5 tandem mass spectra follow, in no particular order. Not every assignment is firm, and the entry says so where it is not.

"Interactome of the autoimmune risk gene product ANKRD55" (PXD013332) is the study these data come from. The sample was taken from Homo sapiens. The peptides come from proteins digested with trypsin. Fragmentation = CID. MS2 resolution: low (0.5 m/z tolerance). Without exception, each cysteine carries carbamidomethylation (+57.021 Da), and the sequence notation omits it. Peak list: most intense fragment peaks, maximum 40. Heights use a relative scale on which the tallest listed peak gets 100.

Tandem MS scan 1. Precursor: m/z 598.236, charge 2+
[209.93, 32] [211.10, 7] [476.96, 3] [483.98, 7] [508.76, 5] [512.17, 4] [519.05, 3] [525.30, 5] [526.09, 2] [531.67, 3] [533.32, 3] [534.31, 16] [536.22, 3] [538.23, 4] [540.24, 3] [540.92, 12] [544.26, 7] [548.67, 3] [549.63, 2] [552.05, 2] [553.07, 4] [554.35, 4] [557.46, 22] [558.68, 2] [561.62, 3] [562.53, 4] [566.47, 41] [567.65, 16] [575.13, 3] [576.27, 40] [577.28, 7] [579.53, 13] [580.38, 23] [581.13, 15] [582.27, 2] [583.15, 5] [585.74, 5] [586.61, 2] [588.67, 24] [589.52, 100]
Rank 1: CSPCDTNWR, probability 0.60
Identified fragments:
[209.93, 32](unknown) [211.10, 7](unknown) [476.96, 3](unknown) [483.98, 7](unknown) [508.76, 5](unknown) [512.17, 4](unknown) [519.05, 3](unknown) [525.30, 5](unknown) [526.09, 2](unknown) [531.67, 3](unknown) [533.32, 3](unknown) [534.31, 16](unknown) [536.22, 3](unknown) [538.23, 4](unknown) [540.24, 3](unknown) [540.92, 12](unknown) [544.26, 7](unknown) [548.67, 3](unknown) [549.63, 2](unknown) [552.05, 2](unknown) [553.07, 4](unknown) [554.35, 4](unknown) [557.46, 22](unknown) [558.68, 2](unknown) [561.62, 3](unknown) [562.53, 4](unknown) [566.47, 41](unknown) [567.65, 16](unknown) [575.13, 3](unknown) [576.27, 40](y4) [577.28, 7](y4 isotope) [579.53, 13](unknown) [580.38, 23](unknown) [581.13, 15](unknown) [582.27, 2](unknown) [583.15, 5](unknown) [585.74, 5](unknown) [586.61, 2](unknown) [588.67, 24](unknown) [589.52, 100](precursor-H2O++)

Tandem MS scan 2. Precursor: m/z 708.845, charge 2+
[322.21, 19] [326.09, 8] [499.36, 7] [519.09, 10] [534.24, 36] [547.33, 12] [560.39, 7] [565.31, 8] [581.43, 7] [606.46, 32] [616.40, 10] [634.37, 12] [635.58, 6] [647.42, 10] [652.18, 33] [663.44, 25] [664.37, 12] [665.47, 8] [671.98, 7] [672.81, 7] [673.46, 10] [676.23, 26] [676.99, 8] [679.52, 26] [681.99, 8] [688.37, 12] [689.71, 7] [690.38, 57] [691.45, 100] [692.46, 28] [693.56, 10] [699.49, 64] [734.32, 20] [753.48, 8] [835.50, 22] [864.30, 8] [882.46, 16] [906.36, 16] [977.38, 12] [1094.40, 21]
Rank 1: unknown

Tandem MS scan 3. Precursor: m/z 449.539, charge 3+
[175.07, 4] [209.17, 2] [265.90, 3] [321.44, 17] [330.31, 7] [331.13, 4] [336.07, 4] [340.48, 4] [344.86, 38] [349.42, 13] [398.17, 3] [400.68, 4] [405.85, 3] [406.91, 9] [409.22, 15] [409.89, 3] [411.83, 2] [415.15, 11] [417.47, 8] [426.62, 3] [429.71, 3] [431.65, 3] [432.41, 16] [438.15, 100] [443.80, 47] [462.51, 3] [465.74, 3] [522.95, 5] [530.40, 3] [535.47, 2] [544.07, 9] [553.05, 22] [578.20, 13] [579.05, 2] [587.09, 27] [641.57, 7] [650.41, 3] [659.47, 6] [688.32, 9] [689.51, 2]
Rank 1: LESDY(+79.97)EILER, probability 0.30 or LES(+79.97)DYEILER, probability 0.20
Identified fragments, taking the likeliest candidate:
[175.07, 4](unknown) [209.17, 2](y3++) [265.90, 3](unknown) [321.44, 17](y5-H2O++) [330.31, 7](unknown) [331.13, 4](unknown) [336.07, 4](unknown) [340.48, 4](unknown) [344.86, 38](b5++) [349.42, 13](unknown) [398.17, 3](unknown) [400.68, 4](unknown) [405.85, 3](unknown) [406.91, 9](unknown) [409.22, 15](b6++) [409.89, 3](unknown) [411.83, 2](unknown) [415.15, 11](unknown) [417.47, 8](y3) [426.62, 3](unknown) [429.71, 3](unknown) [431.65, 3](unknown) [432.41, 16](unknown) [438.15, 100](unknown) [443.80, 47](precursor-H2O+++) [462.51, 3](unknown) [465.74, 3](b7++) [522.95, 5](unknown) [530.40, 3](y4) [535.47, 2](unknown) [544.07, 9](unknown) [553.05, 22](y8++) [578.20, 13](unknown) [579.05, 2](unknown) [587.09, 27](b9++) [641.57, 7](unknown) [650.41, 3](unknown) [659.47, 6](y5) [688.32, 9](b5) [689.51, 2](b5 isotope)

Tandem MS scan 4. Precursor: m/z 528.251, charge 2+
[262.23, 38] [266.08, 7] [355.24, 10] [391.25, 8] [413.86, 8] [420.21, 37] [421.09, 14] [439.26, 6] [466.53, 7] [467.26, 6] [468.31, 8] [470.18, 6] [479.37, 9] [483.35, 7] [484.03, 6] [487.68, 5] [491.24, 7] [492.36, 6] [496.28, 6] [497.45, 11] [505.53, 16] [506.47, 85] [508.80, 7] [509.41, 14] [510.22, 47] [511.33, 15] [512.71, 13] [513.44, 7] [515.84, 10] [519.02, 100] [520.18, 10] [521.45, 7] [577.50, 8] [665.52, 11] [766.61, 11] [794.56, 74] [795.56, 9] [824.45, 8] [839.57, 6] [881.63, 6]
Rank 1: GGFEQKM(+15.99)SR, probability 0.25
Identified fragments:
[262.23, 38](y2 or b3) [266.08, 7](unknown) [355.24, 10](unknown) [391.25, 8](b4) [413.86, 8](unknown) [420.21, 37](unknown) [421.09, 14](unknown) [439.26, 6](unknown) [466.53, 7](unknown) [467.26, 6](unknown) [468.31, 8](unknown) [470.18, 6](unknown) [479.37, 9](unknown) [483.35, 7](unknown) [484.03, 6](unknown) [487.68, 5](unknown) [491.24, 7](unknown) [492.36, 6](unknown) [496.28, 6](unknown) [497.45, 11](unknown) [505.53, 16](unknown) [506.47, 85](unknown) [508.80, 7](unknown) [509.41, 14](unknown) [510.22, 47](unknown) [511.33, 15](unknown) [512.71, 13](unknown) [513.44, 7](unknown) [515.84, 10](unknown) [519.02, 100](unknown) [520.18, 10](unknown) [521.45, 7](unknown) [577.50, 8](unknown) [665.52, 11](y5) [766.61, 11](unknown) [794.56, 74](y6) [795.56, 9](y6 isotope) [824.45, 8](unknown) [839.57, 6](unknown) [881.63, 6](b8)

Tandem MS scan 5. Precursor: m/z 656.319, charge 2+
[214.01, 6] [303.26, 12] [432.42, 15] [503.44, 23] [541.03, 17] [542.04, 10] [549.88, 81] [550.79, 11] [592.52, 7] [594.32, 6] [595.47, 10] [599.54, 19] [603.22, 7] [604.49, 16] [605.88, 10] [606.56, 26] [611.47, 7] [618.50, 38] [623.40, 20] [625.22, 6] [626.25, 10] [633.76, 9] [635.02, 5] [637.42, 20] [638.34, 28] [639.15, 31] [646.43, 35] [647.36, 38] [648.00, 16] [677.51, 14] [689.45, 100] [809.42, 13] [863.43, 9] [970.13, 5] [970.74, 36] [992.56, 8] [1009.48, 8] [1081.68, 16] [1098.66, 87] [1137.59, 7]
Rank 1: no reliable match